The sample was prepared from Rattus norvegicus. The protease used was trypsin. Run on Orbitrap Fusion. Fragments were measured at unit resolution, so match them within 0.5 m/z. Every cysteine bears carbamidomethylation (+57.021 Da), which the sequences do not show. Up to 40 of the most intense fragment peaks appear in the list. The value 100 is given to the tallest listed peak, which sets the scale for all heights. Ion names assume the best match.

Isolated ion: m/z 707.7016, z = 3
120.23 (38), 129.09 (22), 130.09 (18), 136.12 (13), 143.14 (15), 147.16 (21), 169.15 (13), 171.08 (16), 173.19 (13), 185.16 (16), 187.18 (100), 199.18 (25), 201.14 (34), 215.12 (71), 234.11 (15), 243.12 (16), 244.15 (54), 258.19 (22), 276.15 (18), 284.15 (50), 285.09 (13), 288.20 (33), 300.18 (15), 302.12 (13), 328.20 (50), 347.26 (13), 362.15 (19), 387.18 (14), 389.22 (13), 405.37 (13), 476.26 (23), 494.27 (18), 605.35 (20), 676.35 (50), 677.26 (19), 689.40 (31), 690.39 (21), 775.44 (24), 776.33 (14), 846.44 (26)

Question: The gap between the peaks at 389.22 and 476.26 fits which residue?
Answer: Gap: 87.04 | Match: serine (S) | Residue mass: 87.03

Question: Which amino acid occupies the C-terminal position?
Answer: Residue: lysine (K).

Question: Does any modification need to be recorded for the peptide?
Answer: The answer is no.

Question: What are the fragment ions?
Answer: y1 +K (147.16), y2 +E (276.15), y3 +L (389.22), y4 +S (476.26), y5 +E (605.35), y6 +A (676.35), y7 +V (775.44), y8 +A (846.44), b2 +TI (215.12), b3 +L (328.20), y1-H2O (129.09), y2-H2O (258.19), a2 (187.18), a3 (300.18), Imm-F (120.23), y6 M+1 (677.26), y7 M+1 (776.33)

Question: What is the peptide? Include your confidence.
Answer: TILLSTTDPADFAVAESLEK
Match confidence: secure, 99%